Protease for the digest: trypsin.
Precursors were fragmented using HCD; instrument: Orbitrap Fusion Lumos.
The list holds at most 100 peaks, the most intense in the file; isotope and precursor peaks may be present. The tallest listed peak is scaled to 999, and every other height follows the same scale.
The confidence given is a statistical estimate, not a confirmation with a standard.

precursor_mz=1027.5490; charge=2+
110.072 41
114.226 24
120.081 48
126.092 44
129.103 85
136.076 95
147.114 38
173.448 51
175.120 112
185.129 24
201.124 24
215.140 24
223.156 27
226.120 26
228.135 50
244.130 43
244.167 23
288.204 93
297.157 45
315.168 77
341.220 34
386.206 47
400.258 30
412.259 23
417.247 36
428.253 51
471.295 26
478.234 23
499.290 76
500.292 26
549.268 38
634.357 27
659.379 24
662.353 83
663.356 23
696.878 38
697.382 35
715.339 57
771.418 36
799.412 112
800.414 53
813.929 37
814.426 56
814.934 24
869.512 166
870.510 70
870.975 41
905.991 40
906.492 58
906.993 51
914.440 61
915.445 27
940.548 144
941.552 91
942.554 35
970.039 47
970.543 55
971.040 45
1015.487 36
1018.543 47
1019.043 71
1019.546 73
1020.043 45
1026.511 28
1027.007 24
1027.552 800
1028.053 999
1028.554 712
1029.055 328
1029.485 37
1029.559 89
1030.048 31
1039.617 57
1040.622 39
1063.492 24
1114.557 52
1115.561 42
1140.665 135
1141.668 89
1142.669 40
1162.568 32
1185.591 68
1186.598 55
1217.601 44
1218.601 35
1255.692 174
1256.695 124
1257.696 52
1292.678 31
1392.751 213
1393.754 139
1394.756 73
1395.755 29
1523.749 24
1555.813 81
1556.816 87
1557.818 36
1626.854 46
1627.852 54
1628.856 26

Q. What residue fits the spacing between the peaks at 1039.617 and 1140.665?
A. Spacing 101.048 -> threonine (T), residue mass 101.048.

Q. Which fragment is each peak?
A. {"175.12": "y1+", "288.20": "y2+", "417.25": "y3+", "659.38": "y5+", "869.51": "y7+", "940.55": "y8+", "1039.62": "y9+", "1140.67": "y10+", "1255.69": "y11+", "1392.75": "y12+", "696.88": "y12++", "1555.81": "y13+", "1626.85": "y14+", "813.93": "y14++", "905.99": "y16++", "970.04": "y17++", "244.13": "b2+", "315.17": "b3+", "428.25": "b4+", "499.29": "b5+", "662.35": "b6+", "799.41": "b7+", "914.44": "b8+", "1015.49": "b9+", "1114.56": "b10+", "1185.59": "b11+", "226.12": "b2-H2O+", "297.16": "b3-H2O+", "549.27": "b10-NH3++", "400.26": "a4+", "471.30": "a5+", "634.36": "a6+", "771.42": "a7+", "1018.54": "precursor-H2O++", "1019.04": "precursor-NH3++", "1027.55": "precursor++", "185.13": "int(AI)", "201.12": "int(TV)", "110.07": "immonium H", "136.08": "immonium Y", "500.29": "b5+ iso1", "663.36": "b6+ iso1", "697.38": "y12++ iso1", "800.41": "b7+ iso1", "814.43": "y14++ iso1", "814.93": "y14++ iso2", "870.51": "y7+ iso1", "906.49": "y16++ iso1", "906.99": "y16++ iso2", "915.45": "b8+ iso1", "941.55": "y8+ iso1", "942.55": "y8+ iso2", "970.54": "y17++ iso1", "971.04": "y17++ iso2", "1019.55": "precursor-NH3++ iso1", "1020.04": "precursor-NH3++ iso2", "1028.05": "precursor++ iso1", "1028.55": "precursor++ iso2", "1029.06": "precursor++ iso3", "1040.62": "y9+ iso1", "1115.56": "b10+ iso1", "1141.67": "y10+ iso1", "1142.67": "y10+ iso2", "1186.60": "b11+ iso1", "1256.70": "y11+ iso1", "1257.70": "y11+ iso2", "1393.75": "y12+ iso1", "1394.76": "y12+ iso2", "1395.76": "y12+ iso3", "1556.82": "y13+ iso1", "1557.82": "y13+ iso2", "1627.85": "y14+ iso1", "1628.86": "y14+ iso2"}

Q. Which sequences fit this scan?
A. DKAIAYHDTVAPLLEEIR
Confidence: secure, 99%